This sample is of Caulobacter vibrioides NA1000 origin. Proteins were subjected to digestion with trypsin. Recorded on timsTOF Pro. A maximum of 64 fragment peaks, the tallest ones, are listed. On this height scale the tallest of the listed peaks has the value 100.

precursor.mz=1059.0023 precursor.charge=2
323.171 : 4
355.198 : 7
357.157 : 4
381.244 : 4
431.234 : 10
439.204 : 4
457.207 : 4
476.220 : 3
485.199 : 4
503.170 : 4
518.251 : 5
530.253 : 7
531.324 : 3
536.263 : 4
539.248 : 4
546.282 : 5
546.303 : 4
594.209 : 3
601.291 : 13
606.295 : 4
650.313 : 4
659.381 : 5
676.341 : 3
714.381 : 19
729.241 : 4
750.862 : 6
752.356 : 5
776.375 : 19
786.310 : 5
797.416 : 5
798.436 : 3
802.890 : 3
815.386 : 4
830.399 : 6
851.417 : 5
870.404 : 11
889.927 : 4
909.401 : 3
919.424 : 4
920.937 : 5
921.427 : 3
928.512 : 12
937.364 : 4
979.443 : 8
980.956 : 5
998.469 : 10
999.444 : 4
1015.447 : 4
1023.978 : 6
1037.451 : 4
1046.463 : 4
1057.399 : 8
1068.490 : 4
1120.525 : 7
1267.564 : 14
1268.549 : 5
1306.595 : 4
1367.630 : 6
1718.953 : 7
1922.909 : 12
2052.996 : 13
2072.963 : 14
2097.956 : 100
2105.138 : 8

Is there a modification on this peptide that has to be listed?
Yes, this peptide carries oxidation on M9.

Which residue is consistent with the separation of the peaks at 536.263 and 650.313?
The gap comes to 114.050. The residue that fits is asparagine (N), residue mass 114.043.

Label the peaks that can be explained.
776.375 [y7], 1267.564 [y11], 870.404 [y16 2+], 431.234 [b4-H2O], 979.443 [b9-H2O], 1120.525 [y10], 518.251 [b5-H2O], 546.282 [y5], 920.937 [y17 2+], 1068.490 [b10], 650.313 [b6], 536.263 [b5]

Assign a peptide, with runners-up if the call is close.
IYTASNTVM[Oxidation]ASWTENGEVK (probable)

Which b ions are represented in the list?
b5, b6 and b10.

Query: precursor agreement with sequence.
Referenced to the computed m/z of 1058.9964, the error is +5.6 ppm.

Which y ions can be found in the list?
y5, y7, y10, y11, y16 and y17.